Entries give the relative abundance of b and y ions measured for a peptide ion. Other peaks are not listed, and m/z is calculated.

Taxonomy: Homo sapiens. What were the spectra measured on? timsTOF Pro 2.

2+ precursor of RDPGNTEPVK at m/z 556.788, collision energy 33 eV
272.14		43 b2
343.23		36 y3
369.19		52 b3
540.25		74 b5
641.30		56 b6
770.34		100 b7
841.44		43 y8

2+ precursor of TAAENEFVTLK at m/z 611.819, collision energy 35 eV
260.20		92 y2
361.24		100 y3
373.17		45 b4
460.31		69 y4
487.21		66 b5
607.38		40 y5
616.26		56 b6
736.42		63 y6
850.47		89 y7
979.51		47 y8
1050.55		76 y9
1121.58		36 y10

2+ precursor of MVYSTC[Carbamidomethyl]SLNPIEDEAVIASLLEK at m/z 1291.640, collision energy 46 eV
389.24		91 y3
502.32		100 y4
589.36		60 y5
660.39		81 y6
773.48		34 y7
872.55		86 y8
943.58		53 y9
1056.45		70 b9
1153.50		26 b10
1187.65		17 y11
1526.83		55 y14
1640.87		56 y15

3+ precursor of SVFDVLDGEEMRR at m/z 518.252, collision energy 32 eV
389.19		100 y6²⁺
446.70		40 y7²⁺
462.26		28 y3
503.24		40 y8²⁺
552.78		56 y9²⁺
591.30		20 y4
610.29		27 y10²⁺
683.82		80 y11²⁺
777.37		4 y6
892.39		19 y7
962.45		25 b9
1005.48		21 y8
1378.63		4 b12

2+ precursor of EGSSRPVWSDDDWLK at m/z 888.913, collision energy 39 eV
446.28		22 y3
517.24		10 b5
561.30		33 y4
614.29		32 b6
676.33		100 y5
713.36		64 b7
899.44		51 b8
1101.50		32 b10
1331.55		53 b12
1416.69		22 y11

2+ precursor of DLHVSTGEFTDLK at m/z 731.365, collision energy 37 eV
366.18		100 b3
465.25		90 b4
476.27		23 y4
552.28		58 b5
623.34		28 y5
653.33		34 b6
809.40		45 y7
839.39		69 b8
910.45		32 y8
997.48		32 y9
1087.51		48 b10
1096.55		46 y10
1202.53		65 b11